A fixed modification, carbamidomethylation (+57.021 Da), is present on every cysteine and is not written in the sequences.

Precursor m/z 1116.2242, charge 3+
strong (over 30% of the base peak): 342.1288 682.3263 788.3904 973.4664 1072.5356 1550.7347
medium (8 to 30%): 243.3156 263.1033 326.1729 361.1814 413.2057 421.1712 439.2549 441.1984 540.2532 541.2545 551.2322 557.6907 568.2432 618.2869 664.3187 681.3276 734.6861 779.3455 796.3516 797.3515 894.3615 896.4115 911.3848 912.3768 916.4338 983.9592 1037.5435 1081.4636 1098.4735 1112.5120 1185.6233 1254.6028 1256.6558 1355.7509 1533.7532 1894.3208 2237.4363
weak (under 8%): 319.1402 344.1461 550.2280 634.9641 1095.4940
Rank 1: VEPIPWNQAEGDLTPDEVVALVGQGLQEGER selected as M+1
Match confidence: fairly high
Formula: C146H229N39O51 | Explained intensity: 49% | Bonds covered: 11 of 30 | From protein: Adenosine deaminase (ADA, P00813) | Species: Homo sapiens | Measured neutral mass: 3345.651 Da (M+1 peak) | Order taken from the database: V1-P3, P5-T14, P15-V19, G25-L26, Q27-E28, G29-R31
Fragment assignments:
| m/z | ion |
|---|---|
| 361.1814 | y_3 |
| 618.2869 | y_5 |
| 788.3904 | y_7 |
| 916.4338 | y_8 |
| 973.4664 | y_9 |
| 1072.5356 | y_10 |
| 1185.6233 | y_11 |
| 1256.6558 | y_12 |
| 326.1729 | b_3 |
| 439.2549 | b_4 |
| 1550.7347 | b_14 |
| 342.1288 | int PDE |
| 344.1461 | int DEV |
| 441.1984 | int PDEV |

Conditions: Sample from Homo sapiens. Steady-state SILAC comparison of autophagy-deficient (Atg5 knockout) and wild-type primary human fibroblasts. Heavy-labeled wild-type cells with vector were mixed 1:1 with unlabeled Atg5-/- cells from quiescent cultures, then fractionated and analyzed by LC-MS/MS. Digestion was done with trypsin. Fragmentation by HCD.